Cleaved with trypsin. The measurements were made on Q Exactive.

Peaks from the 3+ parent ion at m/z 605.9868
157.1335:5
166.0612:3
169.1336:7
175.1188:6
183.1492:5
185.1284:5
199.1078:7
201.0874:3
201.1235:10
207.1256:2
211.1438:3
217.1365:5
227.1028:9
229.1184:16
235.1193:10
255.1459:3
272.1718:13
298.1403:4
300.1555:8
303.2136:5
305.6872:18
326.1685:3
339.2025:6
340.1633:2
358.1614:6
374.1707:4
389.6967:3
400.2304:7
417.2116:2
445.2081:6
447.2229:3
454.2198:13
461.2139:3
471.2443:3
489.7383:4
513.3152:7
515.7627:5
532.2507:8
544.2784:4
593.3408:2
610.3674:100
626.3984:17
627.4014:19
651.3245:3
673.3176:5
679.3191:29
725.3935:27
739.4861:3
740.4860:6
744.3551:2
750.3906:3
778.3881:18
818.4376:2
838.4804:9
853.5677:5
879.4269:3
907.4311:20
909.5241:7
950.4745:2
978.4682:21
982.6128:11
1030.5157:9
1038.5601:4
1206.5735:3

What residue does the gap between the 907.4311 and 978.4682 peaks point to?
Difference 71.0371, in line with alanine (A) (residue mass 71.0371).

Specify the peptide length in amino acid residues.
16 residues long.

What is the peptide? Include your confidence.
PHPEAFVEALDPLQPR (probable, 90%)

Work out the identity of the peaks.
y5 = 610.3674, b6 = 679.3191, y6 = 725.3935, b9 = 978.4682, b8 = 907.4311, y5^2 = 305.6872, b7 = 778.3881, internal VE = 229.1184, y2 = 272.1718, b8^2 = 454.2198, internal VE-CO = 201.1235, b2 = 235.1193, internal PE = 227.1028, y7 = 838.4804, b5 = 532.2507, internal VEA = 300.1555, internal PE-CO = 199.1078, y4 = 513.3152, y8 = 909.5241, y3 = 400.2304, internal PEAF = 445.2081, internal PLQ = 339.2025, y1 = 175.1188, internal AL-CO = 157.1335, internal PEAFVE = 673.3176, internal PL-CO = 183.1492, internal AL = 185.1284, internal PEA = 298.1403, internal PEAFV = 544.2784, y9 = 1038.5601, b9^2 = 489.7383, b11 = 1206.5735, b7^2 = 389.6967, internal LDP = 326.1685, internal PL = 211.1438, a6 = 651.3245, y2-NH3 = 255.1459, internal EA = 201.0874, internal EAFV = 447.2229, b4 = 461.2139, a7 = 750.3906, b6^2 = 340.1633, a2 = 207.1256, y5-NH3 = 593.3408, a9 = 950.4745